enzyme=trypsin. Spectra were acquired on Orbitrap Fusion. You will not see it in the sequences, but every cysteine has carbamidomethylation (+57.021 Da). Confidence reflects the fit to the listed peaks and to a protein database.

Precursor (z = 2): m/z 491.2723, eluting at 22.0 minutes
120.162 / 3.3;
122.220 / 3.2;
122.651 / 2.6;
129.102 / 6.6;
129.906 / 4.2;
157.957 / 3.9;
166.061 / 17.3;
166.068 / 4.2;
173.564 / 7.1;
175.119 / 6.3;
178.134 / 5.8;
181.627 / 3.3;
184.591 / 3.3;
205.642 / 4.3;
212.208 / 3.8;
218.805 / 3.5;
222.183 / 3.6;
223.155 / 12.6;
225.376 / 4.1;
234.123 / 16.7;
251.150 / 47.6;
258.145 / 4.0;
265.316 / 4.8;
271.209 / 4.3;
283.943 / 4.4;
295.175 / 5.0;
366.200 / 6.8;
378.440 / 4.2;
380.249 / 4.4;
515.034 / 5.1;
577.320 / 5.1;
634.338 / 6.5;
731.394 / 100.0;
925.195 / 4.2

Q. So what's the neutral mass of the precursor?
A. Multiplying (m/z − 1.00728) by 2 gives a neutral mass of 980.530 Da.

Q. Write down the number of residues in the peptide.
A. A total of 9 residues.

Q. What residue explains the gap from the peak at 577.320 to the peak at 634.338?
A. Spacing 57.018 -> glycine (G), residue mass 57.021.

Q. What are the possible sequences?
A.
1. LHPGPAPHR | 0.99

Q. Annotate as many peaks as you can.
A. 175.119 = y1; 223.155 = a2; 251.150 = b2; 366.200 = y7^2; 577.320 = y5; 634.338 = y6; 731.394 = y7

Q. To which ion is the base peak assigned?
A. The m/z 731.394 peak is y7, meaning the last 7 residues (PGPAPHR), charge 1+.

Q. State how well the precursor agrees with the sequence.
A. Since the calculated m/z is 491.2725, the error works out to -0.4 ppm.

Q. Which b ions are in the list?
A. b2.